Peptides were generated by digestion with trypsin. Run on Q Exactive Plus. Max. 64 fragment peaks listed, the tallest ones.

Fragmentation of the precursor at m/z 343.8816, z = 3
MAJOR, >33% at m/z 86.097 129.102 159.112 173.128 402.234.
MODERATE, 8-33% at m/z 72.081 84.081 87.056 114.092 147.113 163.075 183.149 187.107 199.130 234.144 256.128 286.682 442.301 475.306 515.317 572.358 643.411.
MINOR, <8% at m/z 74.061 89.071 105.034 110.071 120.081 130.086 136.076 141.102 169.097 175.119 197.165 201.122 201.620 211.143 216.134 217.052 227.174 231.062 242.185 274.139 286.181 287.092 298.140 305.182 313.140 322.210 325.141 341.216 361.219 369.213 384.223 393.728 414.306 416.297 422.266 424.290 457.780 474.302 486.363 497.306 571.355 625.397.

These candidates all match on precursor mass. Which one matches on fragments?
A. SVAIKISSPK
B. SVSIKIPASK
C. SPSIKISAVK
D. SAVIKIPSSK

B.

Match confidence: confident
Labelled peaks:
72.081 immonium V
74.061 y1^2
84.081 immonium K-NH3
86.097 immonium L/I
129.102 y1-H2O
130.086 y1-NH3
147.113 y1
159.112 a2
169.097 b2-H2O
173.128 internal SI-CO
183.149 internal IP-CO
187.107 b2
201.122 internal SI
201.620 y4^2
211.143 internal IP
216.134 y2-H2O
234.144 y2
242.185 internal IK
256.128 b3-H2O
274.139 b3
305.182 y3
322.210 y6^2
369.213 b4-H2O
384.223 y4-H2O
402.234 y4
422.266 y8^2
442.301 internal SIKI
497.306 b5-H2O
515.317 b5
625.397 y6-H2O
643.411 y6